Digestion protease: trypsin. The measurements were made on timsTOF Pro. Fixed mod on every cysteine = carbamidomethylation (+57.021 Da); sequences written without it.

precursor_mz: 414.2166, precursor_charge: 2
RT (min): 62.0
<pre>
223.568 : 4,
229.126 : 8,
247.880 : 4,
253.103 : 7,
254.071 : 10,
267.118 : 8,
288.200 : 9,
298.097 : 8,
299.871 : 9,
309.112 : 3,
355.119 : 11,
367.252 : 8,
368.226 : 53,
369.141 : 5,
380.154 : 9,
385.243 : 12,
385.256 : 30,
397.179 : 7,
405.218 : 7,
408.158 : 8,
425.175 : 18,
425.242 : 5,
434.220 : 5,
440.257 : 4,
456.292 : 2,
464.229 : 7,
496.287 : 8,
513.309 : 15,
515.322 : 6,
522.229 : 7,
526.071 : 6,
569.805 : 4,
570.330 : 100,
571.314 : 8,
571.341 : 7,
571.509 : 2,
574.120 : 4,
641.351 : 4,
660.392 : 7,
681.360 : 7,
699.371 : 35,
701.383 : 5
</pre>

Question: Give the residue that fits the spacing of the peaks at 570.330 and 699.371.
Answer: The gap equals 129.041 and corresponds to glutamate (E), which has a residue mass of 129.043.

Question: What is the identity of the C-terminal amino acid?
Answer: The residue is arginine (R).

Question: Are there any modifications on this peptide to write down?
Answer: No modification to report.

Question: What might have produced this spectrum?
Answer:
* QEGGAPIR - 0.99

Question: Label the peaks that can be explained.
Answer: 288.200 y2, 298.097 b3-NH3, 355.119 b4-NH3, 368.226 y3-NH3, 385.256 y3, 425.175 b5-H2O, 456.292 y4, 496.287 y5-NH3, 513.309 y5, 522.229 b6-H2O, 570.330 y6, 681.360 y7-H2O, 699.371 y7

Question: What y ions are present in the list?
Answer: y2, y3, y4, y5, y6 and y7.

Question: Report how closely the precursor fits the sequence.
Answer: The deviation from the calculated m/z of 414.2221 is -13.4 ppm.